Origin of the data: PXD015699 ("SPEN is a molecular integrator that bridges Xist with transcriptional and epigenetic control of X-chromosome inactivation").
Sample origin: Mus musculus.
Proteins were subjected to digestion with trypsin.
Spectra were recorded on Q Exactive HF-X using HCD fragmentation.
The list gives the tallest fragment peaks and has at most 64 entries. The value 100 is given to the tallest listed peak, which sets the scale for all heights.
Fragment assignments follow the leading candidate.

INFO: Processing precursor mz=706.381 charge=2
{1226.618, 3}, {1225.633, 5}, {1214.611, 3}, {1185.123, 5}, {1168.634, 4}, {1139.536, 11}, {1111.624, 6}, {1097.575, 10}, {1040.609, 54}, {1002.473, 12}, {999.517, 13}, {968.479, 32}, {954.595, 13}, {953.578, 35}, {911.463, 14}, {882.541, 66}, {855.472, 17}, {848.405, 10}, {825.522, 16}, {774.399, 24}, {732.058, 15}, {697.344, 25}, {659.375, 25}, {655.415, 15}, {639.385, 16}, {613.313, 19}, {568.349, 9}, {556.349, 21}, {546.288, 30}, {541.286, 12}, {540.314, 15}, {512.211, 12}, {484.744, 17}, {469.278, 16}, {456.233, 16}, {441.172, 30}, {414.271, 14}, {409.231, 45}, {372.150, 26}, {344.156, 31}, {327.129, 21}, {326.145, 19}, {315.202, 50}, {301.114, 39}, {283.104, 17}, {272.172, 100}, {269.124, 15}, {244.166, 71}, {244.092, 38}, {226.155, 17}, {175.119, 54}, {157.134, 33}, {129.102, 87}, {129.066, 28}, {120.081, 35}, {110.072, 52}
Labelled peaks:
| m/z | ion |
|---|---|
| 244.166 | y2 |
| 315.202 | y3 |
| 414.271 | y4 |
| 556.349 | y6 |
| 655.415 | y7 |
| 825.522 | y9 |
| 882.541 | y10 |
| 953.578 | y11 |
| 1040.609 | y12 |
| 129.066 | b2 |
| 244.092 | b3 |
| 301.114 | b4 |
| 372.150 | b5 |
| 129.102 | y1-H2O |
| 226.155 | y2-H2O |
| 283.104 | b4-H2O |
| 441.172 | b6-H2O |
| 512.211 | b7-H2O |
| 344.156 | a5 |
Proposed peptide: AGDGASAGGLVAAVAPK, 99%
PTMs: none
Formula: C60H102N18O21
Theoretical neutral mass: 1410.7467 Da
Share of listed intensity explained: 46%
Cleavages seen: 12 of 16
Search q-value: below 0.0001
Neutral mass: 1410.747 Da